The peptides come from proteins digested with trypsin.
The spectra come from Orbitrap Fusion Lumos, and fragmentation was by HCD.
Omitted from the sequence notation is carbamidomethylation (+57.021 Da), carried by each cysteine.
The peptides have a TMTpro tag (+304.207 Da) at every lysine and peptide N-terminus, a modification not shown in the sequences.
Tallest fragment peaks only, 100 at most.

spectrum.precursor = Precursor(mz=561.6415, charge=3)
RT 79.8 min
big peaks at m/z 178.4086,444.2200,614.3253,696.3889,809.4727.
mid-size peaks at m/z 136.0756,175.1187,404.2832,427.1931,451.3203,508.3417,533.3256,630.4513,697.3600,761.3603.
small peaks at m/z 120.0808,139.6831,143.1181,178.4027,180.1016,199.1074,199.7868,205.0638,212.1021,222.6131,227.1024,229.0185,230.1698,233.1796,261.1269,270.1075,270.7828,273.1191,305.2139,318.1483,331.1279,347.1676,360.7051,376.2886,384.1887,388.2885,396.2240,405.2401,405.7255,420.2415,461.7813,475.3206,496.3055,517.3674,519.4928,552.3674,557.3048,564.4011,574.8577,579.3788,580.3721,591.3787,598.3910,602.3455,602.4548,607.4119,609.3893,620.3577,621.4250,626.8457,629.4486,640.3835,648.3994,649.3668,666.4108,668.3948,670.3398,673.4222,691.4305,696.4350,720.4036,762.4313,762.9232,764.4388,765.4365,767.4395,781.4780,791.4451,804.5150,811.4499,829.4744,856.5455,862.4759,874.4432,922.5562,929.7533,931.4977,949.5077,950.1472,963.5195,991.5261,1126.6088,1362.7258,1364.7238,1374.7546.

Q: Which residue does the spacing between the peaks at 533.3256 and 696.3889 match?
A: Gap: 163.0633 | Match: tyrosine (Y) | Residue mass: 163.0633

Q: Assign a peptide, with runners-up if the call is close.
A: VEYLLM[Oxidation]GIPGDR
Probability correct: 0.99

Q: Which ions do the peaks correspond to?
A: 175.1187 y1 +R | 347.1676 y3 +GD | 444.2200 y4 +P | 222.6131 y4^2 | 557.3048 y5 +I | 614.3253 y6 +G | 761.3603 y7 +M[Oxidation] | 874.4432 y8 +L | 404.2832 b1 +V | 533.3256 b2 +E | 696.3889 b3 +Y | 809.4727 b4 +L | 922.5562 b5 +L | 1126.6088 b7 +M[Oxidation]G | 273.1191 y2-NH3 | 427.1931 y4-NH3 | 697.3600 y7-CH4SO | 376.2886 a1 | 668.3948 a3 | 781.4780 a4 | 205.0638 internal-M[Oxidation]G | 261.1269 internal-LM[Oxidation] | 270.1075 internal-PGD | 318.1483 internal-LM[Oxidation]G | 136.0756 Y immonium | 305.2139 tag ion